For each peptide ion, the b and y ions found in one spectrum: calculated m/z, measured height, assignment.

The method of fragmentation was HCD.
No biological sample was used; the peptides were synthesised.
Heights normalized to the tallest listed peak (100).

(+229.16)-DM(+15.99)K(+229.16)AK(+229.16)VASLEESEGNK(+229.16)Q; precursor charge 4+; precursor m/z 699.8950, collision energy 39
	675.40(100) y4
	345.20(77) b1
	504.33(76) y2
	147.08(56) y1
	618.38(30) y3
	891.47(29) y6
	512.31(25) b8³⁺
	804.44(24) y5
	593.02(23) b10³⁺
	636.04(16) b11³⁺
	1020.52(14) y7
	550.01(12) b9³⁺
	483.30(9) b7³⁺
	459.62(8) b6³⁺
	889.03(8) b10²⁺
	665.05(7) b12³⁺
	1149.56(7) y8
	426.60(5) b5³⁺
	708.06(5) b13³⁺
	767.97(5) b8²⁺
	639.40(4) b5²⁺
	688.93(4) b6²⁺
	953.55(4) b11²⁺
	724.45(3) b7²⁺
	769.12(3) y15³⁺
	824.51(3) b9²⁺
	974.54(3) y14²⁺
	252.67(2) y2²⁺
	338.20(2) y4²⁺
	446.24(2) y6²⁺
	492.23(2) b2
	309.69(1) y3²⁺
	402.72(1) y5²⁺
	460.77(1) b4²⁺

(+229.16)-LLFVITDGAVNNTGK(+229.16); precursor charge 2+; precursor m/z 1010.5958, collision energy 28
	989.56(100) y8
	1031.63(92) b7
	702.48(79) b4
	815.56(79) b5
	456.34(75) b2
	603.41(74) b3
	1205.63(73) y10
	1318.72(57) y11
	343.25(55) b1
	762.43(44) y5
	1417.78(30) y12
	1104.58(28) y9
	1564.85(24) y13
	916.61(21) b6
	1258.76(21) b10
	861.50(20) y6
	648.39(17) y4
	1159.69(17) b9
	376.28(16) y1
	433.30(16) y2
	534.34(14) y3
	932.54(14) y7

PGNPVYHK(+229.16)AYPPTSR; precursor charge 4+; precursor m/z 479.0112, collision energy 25
	557.30(100) y5
	452.91(66) b10³⁺
	398.56(63) b9³⁺
	605.99(44) y14³⁺
	374.88(39) b8³⁺
	548.97(36) y12³⁺
	279.16(34) y5²⁺
	460.25(33) y4
	678.87(30) b10²⁺
	574.83(27) y8²⁺
	643.36(27) y9²⁺
	586.99(21) y13³⁺
	724.90(21) y10²⁺
	791.40(21) y7
	383.19(16) b7²⁺
	269.12(15) b3
	597.34(15) b9²⁺
	175.12(14) y1
	465.25(13) b5
	155.08(12) b2
	720.37(12) y6
	429.25(11) y9³⁺
	628.31(10) b6
	366.18(6) b4
	483.60(6) y10³⁺
	485.26(5) b11³⁺
	580.31(3) b14³⁺
	360.69(2) y6²⁺

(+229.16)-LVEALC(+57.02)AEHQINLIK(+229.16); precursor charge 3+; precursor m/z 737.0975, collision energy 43
	376.28(100) y1
	642.40(92) b4
	755.49(68) b5
	571.37(63) b3
	489.36(52) y2
	716.49(48) y4
	1115.60(48) b8
	343.25(39) b1
	915.52(36) b6
	442.32(31) b2
	829.57(30) y5
	602.44(28) y3
	986.55(27) b7
	626.83(21) b9²⁺
	690.86(17) b10²⁺
	957.63(10) y6
	747.40(4) b11²⁺
	804.42(4) b12²⁺
	547.85(2) y7²⁺

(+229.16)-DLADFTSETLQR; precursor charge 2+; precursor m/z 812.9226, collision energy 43
	345.20(100) b1
	644.35(91) b4
	175.12(55) y1
	981.50(29) y8
	458.28(28) b2
	517.31(23) y4
	791.41(22) b5
	529.32(21) b3
	892.46(11) b6
	1280.65(11) y11
	303.18(10) y2
	416.26(8) y3
	733.38(7) y6
	1108.54(7) b8
	1167.56(6) y10
	834.43(5) y7
	979.49(5) b7
	1096.53(5) y9
	646.35(3) y5
	1209.58(3) b9

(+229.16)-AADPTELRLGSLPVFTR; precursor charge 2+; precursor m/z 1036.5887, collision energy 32
	793.46(100) y14²⁺
	487.27(13) b3
	175.12(4) y1
	629.89(4) y11²⁺
	1585.91(3) y14
	814.41(2) b6
	876.49(2) y8
	989.58(2) y9
	1258.76(2) y11
	301.21(1) b1
	619.36(1) y5
	949.53(1) b16²⁺

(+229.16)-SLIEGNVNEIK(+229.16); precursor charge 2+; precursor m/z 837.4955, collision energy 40
	430.29(100) b2
	317.20(90) b1
	376.28(83) y1
	843.48(57) b6
	543.37(56) b3
	672.41(47) b4
	489.36(42) y2
	732.45(27) y4
	1185.63(24) b9
	1002.58(23) y7
	729.43(22) b5
	1056.59(21) b8
	942.55(20) b7
	618.40(17) y3
	1131.62(17) y8
	831.51(12) y5
	1244.70(9) y9
	945.56(6) y6
	1298.72(5) b10
	1357.79(3) y10

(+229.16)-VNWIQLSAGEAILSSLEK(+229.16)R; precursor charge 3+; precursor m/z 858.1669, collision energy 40
	629.36(100) b3
	870.50(90) b5
	742.44(86) b4
	443.28(61) b2
	1061.65(57) y7
	329.24(45) b1
	175.12(40) y1
	948.57(39) y6
	266.69(30) y2²⁺
	623.39(28) y9²⁺
	983.59(28) b6
	532.38(26) y2
	1589.91(20) y13
	1174.74(19) y8
	1245.77(18) y9
	1431.84(17) y11
	1070.62(16) b7
	861.54(15) y5
	852.00(12) y14²⁺
	1199.69(12) b18²⁺
	1327.72(12) b10
	587.87(11) y8²⁺
	1398.76(11) b11
	661.42(10) y3
	916.03(10) y15²⁺

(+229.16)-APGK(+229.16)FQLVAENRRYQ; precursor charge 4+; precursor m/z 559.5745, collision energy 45
	406.77(100) b4²⁺
	544.34(77) b6²⁺
	480.31(57) b5²⁺
	301.21(55) b1
	368.70(42) y5²⁺
	600.88(19) b7²⁺
	645.70(19) y14³⁺
	891.00(12) y12²⁺
	466.24(11) y3
	455.28(10) b3
	736.38(6) y5
	936.46(6) y7
	574.81(5) y9²⁺
	622.34(4) y4
	650.41(4) b8²⁺
	712.38(4) y11²⁺
	147.08(3) y1
	468.74(3) y7²⁺
	518.27(3) y8²⁺
	638.84(3) y10²⁺
	398.26(2) b2
	968.04(2) y14²⁺
	1035.53(2) y8

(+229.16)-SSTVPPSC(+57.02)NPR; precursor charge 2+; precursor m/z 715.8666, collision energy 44
	505.28(100) b3
	604.35(96) b4
	827.38(88) y7
	272.17(38) y2
	175.12(30) y1
	404.23(28) b2
	317.20(22) b1
	730.33(15) y6
	386.21(13) y3
	1027.50(11) y9
	1114.53(11) y10
	926.45(8) y8
	1256.61(8) b10